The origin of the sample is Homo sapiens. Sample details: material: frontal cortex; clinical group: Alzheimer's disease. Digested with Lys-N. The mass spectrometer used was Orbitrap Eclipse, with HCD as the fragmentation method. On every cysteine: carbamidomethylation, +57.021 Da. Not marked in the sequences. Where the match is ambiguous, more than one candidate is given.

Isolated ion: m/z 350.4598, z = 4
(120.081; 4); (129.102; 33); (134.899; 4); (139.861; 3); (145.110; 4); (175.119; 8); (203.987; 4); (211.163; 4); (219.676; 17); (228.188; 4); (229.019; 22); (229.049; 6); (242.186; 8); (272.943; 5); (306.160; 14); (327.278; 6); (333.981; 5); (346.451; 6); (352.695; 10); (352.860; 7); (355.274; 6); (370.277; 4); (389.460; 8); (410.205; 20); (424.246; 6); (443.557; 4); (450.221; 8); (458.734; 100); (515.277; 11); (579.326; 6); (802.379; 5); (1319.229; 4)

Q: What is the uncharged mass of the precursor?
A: 1397.810 Da, where the mass equals 4 times (m/z − 1.00728).

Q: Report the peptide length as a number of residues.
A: Number of residues: 11.

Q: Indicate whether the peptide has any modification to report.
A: No modifications to list.

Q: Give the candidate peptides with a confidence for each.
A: KIKIPDRFPER
Reliability: confident, 99%

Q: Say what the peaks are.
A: 458.73 is y7++, 410.21 is y6++, 306.16 is y7+++, 515.28 is y8++, 352.70 is y5++, 175.12 is y1, 450.22 is y7-NH3++, 242.19 is b2, 579.33 is y9++, 424.25 is y10+++, 802.38 is y6-NH3, 370.28 is b3, 120.08 is F immonium

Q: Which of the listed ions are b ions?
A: b2 and b3.

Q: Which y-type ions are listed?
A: y1, y5, y6, y7, y8, y9 and y10.

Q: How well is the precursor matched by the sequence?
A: The computed m/z is 350.4609; the error is therefore -3.0 ppm.